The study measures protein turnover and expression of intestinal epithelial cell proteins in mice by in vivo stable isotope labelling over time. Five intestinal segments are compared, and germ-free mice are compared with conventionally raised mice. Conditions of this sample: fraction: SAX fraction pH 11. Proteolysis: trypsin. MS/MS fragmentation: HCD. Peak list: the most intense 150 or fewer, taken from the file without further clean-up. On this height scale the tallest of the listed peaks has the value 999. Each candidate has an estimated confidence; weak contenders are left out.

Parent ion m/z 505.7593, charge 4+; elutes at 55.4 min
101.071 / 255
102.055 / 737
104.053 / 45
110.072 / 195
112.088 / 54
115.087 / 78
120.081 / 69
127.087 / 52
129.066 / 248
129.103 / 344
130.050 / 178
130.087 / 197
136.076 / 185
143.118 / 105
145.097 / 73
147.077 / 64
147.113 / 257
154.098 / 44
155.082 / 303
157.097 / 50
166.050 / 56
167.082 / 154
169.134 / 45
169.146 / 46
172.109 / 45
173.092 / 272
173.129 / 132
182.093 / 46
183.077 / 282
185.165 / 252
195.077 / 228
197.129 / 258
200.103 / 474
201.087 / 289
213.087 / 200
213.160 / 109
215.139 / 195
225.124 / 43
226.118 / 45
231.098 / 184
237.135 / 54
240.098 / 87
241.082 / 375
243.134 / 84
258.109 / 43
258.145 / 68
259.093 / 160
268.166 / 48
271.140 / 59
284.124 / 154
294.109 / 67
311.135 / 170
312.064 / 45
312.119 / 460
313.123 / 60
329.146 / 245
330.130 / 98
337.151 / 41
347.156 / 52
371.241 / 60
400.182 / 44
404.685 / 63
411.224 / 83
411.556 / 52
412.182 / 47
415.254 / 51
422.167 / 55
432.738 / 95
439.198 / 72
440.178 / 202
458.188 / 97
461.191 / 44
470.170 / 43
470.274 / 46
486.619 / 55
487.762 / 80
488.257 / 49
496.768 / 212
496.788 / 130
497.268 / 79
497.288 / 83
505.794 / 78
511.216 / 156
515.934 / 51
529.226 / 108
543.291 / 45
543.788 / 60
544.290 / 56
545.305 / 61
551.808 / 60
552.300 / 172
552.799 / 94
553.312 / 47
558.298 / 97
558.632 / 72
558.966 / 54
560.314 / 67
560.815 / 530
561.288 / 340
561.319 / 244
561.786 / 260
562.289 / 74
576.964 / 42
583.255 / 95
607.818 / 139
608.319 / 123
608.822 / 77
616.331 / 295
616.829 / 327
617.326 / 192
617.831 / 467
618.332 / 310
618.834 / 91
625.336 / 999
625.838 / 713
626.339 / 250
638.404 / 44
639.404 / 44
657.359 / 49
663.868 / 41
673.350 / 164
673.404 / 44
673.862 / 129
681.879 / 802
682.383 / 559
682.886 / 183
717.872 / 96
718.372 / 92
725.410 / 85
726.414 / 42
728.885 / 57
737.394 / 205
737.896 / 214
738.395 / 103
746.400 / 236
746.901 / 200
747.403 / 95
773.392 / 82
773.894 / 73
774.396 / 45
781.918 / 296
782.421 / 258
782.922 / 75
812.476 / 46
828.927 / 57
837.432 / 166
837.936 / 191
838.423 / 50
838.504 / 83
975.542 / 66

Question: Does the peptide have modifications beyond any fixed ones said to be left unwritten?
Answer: The answer is no.

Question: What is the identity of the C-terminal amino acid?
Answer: Lysine [K].

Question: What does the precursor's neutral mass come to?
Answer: Evaluating 4 × (m/z − 1.00728) gives 2019.008 Da.

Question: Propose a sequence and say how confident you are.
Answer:
1. EEAQAEIEQYRLQREK - 99%

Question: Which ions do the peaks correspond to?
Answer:
y1: 147.113
y4: 560.314
y5: 673.404
y6 2+: 415.254
y7 2+: 496.788
y8 2+: 560.815
y9 2+: 625.336
y10 2+: 681.879
y11 2+: 746.400
y12 2+: 781.918
b2: 259.093
b3: 330.130
b4: 458.188
b5: 529.226
y1-H2O: 129.103
y1-NH3: 130.087
y2-H2O: 258.145
y4-NH3: 543.291
y6-NH3: 812.476
y7-NH3: 975.542
y8-H2O 2+: 551.808
y8-NH3 2+: 552.300
y9-H2O 2+: 616.331
y9-NH3 2+: 616.829
y11-H2O 2+: 737.394
y13-NH3 2+: 837.432
b2-H2O: 241.082
b3-H2O: 312.119
b4-H2O: 440.178
b5-H2O: 511.216
a1: 102.055
a2: 231.098
int(AQ-CO): 172.109
int(EA-CO): 173.092
int(EA-H2O): 183.077
int(AQ): 200.103
int(EA): 201.087
int(EI-CO): 215.139
int(EI-H2O): 225.124
int(EQ-H2O): 240.098
int(EI): 243.134
int(EQ): 258.109
int(AQA): 271.140
int(EAQ-H2O): 311.135
int(EAQ): 329.146
int(EAQA): 400.182
int(QYRL): 561.319
Imm-Q: 101.071
Imm-R-NH3: 112.088
Imm-Y: 136.076
b3-H2O iso1: 313.123
y7 2+ iso1: 497.288
y8-NH3 2+ iso1: 552.799
y9-NH3 2+ iso1: 617.326
y9 2+ iso1: 625.838
y9 2+ iso2: 626.339
y10 2+ iso1: 682.383
y10 2+ iso2: 682.886
y11-H2O 2+ iso1: 737.896
y11-H2O 2+ iso2: 738.395
y11 2+ iso1: 746.901
y11 2+ iso2: 747.403
y12 2+ iso1: 782.421
y12 2+ iso2: 782.922
y13-NH3 2+ iso1: 837.936

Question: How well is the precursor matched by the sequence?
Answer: Error +2.9 ppm vs. calculated m/z 505.7578.

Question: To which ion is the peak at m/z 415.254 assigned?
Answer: The ion at m/z 415.254 is y6 2+, corresponding to the last 6 residues (RLQREK), charge 2+.